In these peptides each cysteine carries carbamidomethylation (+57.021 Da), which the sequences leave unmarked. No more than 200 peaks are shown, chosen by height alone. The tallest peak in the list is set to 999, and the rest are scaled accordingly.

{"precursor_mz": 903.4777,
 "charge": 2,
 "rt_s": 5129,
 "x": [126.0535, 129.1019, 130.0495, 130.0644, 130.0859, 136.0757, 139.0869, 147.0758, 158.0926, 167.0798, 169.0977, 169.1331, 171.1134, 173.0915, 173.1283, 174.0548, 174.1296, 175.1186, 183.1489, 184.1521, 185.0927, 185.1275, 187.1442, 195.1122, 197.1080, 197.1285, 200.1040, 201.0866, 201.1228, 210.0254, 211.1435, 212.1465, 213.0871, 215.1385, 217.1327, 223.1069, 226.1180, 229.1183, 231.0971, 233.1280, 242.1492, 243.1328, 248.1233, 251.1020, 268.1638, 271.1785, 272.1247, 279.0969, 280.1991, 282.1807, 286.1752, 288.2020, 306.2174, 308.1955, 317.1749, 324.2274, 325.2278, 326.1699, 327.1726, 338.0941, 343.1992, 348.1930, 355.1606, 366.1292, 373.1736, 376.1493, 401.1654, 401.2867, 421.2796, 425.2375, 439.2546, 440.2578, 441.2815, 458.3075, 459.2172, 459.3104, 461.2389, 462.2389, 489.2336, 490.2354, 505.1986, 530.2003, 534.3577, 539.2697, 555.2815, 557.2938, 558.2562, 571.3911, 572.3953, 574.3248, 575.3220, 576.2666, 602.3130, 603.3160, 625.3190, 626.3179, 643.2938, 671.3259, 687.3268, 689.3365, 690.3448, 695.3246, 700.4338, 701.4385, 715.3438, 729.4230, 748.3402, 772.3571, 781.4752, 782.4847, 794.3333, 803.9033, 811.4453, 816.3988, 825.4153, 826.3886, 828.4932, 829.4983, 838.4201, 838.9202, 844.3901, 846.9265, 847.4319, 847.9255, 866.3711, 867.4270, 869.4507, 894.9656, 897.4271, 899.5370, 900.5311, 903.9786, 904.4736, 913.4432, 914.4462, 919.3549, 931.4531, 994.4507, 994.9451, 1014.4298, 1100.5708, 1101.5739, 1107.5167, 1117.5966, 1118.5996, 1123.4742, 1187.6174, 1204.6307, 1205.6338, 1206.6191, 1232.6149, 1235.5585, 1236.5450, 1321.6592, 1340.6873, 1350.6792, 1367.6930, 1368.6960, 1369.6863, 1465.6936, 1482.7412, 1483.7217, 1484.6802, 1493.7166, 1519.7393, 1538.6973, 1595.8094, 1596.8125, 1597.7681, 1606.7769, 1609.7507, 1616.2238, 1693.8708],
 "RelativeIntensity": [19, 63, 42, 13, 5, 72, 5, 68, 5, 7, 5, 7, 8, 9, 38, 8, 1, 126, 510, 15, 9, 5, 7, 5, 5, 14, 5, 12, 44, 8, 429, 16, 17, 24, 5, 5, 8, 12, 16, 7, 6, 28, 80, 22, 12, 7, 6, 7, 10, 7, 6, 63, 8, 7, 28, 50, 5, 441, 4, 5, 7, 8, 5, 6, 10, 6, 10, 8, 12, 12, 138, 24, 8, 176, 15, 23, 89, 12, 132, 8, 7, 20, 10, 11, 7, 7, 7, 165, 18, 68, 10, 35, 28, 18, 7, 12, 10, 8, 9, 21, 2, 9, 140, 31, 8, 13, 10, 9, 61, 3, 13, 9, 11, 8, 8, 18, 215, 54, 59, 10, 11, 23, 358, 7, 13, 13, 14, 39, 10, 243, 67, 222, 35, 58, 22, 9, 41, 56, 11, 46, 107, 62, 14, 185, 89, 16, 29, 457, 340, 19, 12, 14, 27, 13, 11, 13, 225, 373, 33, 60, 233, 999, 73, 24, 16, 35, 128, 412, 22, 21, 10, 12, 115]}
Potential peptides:
  IPIDYSW(diox)AQELGLIR (strong)
Modified residues: dioxidation on W7
Theoretical neutral mass: 1804.9359 Da
Mass error: +2.7 ppm
Cleavages seen: 14 of 14
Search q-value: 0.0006
Protein match: ATP citrate synthase (acl1, A0A8S8ZNB4)
Protein positions: 381-395
Neutral mass: 1804.941 Da
Order not fixed by the main ion series: none
Identified fragments: 136.0757 -> Imm-Y | 158.0926 -> y1-NH3 | 171.1134 -> internal LG | 175.1186 -> y1 | 183.1489 -> a2 | 184.1521 -> a2 iso1 | 200.1040 -> internal AQ | 201.1228 -> internal ID-CO | 211.1435 -> b2 | 212.1465 -> b2 iso1 | 215.1385 -> internal EL-CO | 223.1069 -> internal YS-CO | 229.1183 -> internal ID | 243.1328 -> internal EL | 251.1020 -> internal YS | 271.1785 -> y2-NH3 | 279.0969 -> internal DY | 288.2020 -> y2 | 306.2174 -> b3-H2O | 324.2274 -> b3 | 325.2278 -> b3 iso1 | 326.1699 -> internal PID | 327.1726 -> internal PID iso1 | 366.1292 -> internal DYS | 401.2867 -> y3 | 439.2546 -> b4 | 440.2578 -> b4 iso1 | 441.2815 -> y4-NH3 | 458.3075 -> y4 | 459.3104 -> y4 iso1 | 489.2336 -> internal PIDY | 490.2354 -> internal PIDY iso1 | 571.3911 -> y5 | 572.3953 -> y5 iso1 | 574.3248 -> a5 | 576.2666 -> internal PIDYS | 602.3130 -> b5 | 603.3160 -> b5 iso1 | 700.4338 -> y6 | 701.4385 -> y6 iso1 | 794.3333 -> internal PIDYSW(diox) | 828.4932 -> y7 | 829.4983 -> y7 iso1 | 838.4201 -> y14-NH3(2+) | 838.9202 -> y14-NH3(2+) iso1 | 846.9265 -> y14(2+) | 894.9656 -> precursor-NH3(2+) | 899.5370 -> y8 | 1100.5708 -> y9-NH3 | 1101.5739 -> y9-NH3 iso1 | 1117.5966 -> y9 | 1118.5996 -> y9 iso1 | 1204.6307 -> y10 | 1205.6338 -> y10 iso1 | 1235.5585 -> b10 | 1367.6930 -> y11 | 1368.6960 -> y11 iso1 | 1465.6936 -> y12-NH3 | 1595.8094 -> y13

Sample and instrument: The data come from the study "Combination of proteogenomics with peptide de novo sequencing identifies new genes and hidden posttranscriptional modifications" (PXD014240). In terms of species, the sample is from Sordaria macrospora. Sample details: strain: R19027 (wild type); genotype: wild type; genome: PRJNA391581; material: mycelium; time: 7 days; medium: BMM liquid medium; method: trypsin digestion, pH 8. The peptides come from proteins digested with trypsin.